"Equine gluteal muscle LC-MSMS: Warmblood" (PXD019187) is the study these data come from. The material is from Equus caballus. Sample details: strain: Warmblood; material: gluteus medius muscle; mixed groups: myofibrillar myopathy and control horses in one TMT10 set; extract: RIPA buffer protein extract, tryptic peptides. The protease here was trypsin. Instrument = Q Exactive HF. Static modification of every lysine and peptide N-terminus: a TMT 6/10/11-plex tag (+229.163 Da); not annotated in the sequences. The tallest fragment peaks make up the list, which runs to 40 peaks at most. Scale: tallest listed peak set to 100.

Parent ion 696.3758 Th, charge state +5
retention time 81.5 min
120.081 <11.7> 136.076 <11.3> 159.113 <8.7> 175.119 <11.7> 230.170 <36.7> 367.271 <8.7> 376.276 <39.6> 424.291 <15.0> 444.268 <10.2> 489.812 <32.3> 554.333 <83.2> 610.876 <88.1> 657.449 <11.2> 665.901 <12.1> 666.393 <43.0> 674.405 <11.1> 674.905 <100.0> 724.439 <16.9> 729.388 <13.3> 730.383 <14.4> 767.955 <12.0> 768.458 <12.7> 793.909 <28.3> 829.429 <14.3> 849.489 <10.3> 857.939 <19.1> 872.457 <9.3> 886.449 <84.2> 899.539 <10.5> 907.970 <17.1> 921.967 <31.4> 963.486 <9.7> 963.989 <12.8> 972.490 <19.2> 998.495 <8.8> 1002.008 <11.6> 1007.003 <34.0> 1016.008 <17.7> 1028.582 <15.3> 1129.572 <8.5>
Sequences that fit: {"ELEEISERLEEAGGATSVQIEMNKK": "99%"}
PTMs: only the fixed ones | Precursor error: -6.2 ppm | Intensity explained: 84% | Backbone bonds with an ion: 16 of 24 | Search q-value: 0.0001
Peaks accounted for:
mz,ion
230.170,cleaved tag
367.271,y2 2+
376.276,y1
424.291,y3 2+
489.812,y4 2+
554.333,y5 2+
610.876,y6 2+
665.901,y7-H2O 2+
666.393,y7-NH3 2+
674.905,y7 2+
724.439,y8 2+
729.388,b10 2+
730.383,b4
767.955,y9 2+
768.458,y9 2+ iso1
793.909,b11 2+
829.429,b12 2+
857.939,b13 2+
886.449,b14 2+
921.967,b15 2+
963.486,b16-H2O 2+
963.989,b16-H2O 2+ iso1
972.490,b16 2+
1007.003,b17-H2O 2+
1016.008,b17 2+
1129.572,b19 2+